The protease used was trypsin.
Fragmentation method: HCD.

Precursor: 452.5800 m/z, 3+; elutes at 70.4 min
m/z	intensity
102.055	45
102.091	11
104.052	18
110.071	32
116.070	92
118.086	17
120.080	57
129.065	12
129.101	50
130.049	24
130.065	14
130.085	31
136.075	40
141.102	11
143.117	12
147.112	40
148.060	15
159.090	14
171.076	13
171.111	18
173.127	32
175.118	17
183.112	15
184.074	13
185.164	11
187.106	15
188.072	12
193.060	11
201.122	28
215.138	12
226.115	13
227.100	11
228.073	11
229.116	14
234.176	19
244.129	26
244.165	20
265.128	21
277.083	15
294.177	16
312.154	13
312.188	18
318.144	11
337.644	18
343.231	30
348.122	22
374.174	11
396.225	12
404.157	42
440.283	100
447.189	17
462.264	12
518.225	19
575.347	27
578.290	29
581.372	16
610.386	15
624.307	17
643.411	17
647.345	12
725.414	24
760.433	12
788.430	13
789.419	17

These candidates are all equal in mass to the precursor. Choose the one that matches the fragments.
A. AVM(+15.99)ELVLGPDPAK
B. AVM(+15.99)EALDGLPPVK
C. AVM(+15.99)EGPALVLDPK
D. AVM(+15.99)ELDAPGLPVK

Candidate B: AVM(+15.99)EALDGLPPVK. Series b and y, matched ions: 4 for A, 9 for B, 5 for C and 6 for D.

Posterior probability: 0.99
Peaks accounted for:
imm(E)	102.055
imm(M)	104.052
y1-H2O	129.101
y1-NH3	130.085
a2	143.117
y1	147.112
b2	171.111
internal PPV	294.177
b3	318.144
y3	343.231
internal M(+15.99)EA	348.122
y4	440.283
b4	447.189
b5	518.225
y6	610.386
y7	725.414